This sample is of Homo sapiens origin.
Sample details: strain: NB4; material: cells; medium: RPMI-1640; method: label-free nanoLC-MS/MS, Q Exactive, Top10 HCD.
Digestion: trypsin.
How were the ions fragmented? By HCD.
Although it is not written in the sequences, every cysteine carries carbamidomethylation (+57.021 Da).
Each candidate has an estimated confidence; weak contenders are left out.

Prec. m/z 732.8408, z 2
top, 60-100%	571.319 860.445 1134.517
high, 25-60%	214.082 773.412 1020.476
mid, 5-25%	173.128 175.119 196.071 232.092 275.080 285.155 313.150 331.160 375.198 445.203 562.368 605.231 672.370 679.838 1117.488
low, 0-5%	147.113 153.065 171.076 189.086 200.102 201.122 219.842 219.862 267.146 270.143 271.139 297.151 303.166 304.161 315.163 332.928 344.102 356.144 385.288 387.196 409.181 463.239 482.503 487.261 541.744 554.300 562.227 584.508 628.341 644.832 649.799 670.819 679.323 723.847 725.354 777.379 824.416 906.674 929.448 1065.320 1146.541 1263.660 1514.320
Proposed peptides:
* [+43.0058]-STVNCSTTPVAER (99%)
Formula: C57H97N19O24S
Calculated mass: 1463.6675 Da
Explained intensity: 78%
Cleavages seen: 10 of 12
Protein: Nuclear pore complex protein Nup88 (NUP88, Q99567)
Location: 151-163
Species: Homo sapiens
Order not shown by the fragments: S1-T2, P9-V10
Interpreted peaks:
171.076 → internal ST-H2O
173.128 → internal TV-CO
175.119 → y1
189.086 → internal ST
201.122 → internal TV
214.082 → b2-H2O
232.092 → b2
275.080 → internal NC
303.166 → a3
304.161 → y2
313.150 → b3-H2O
315.163 → internal TVN
331.160 → b3
375.198 → y3
445.203 → b4
571.319 → y5
605.231 → b5
672.370 → y6
773.412 → y7
860.445 → y8
1020.476 → y9
1117.488 → y10-NH3
1134.517 → y10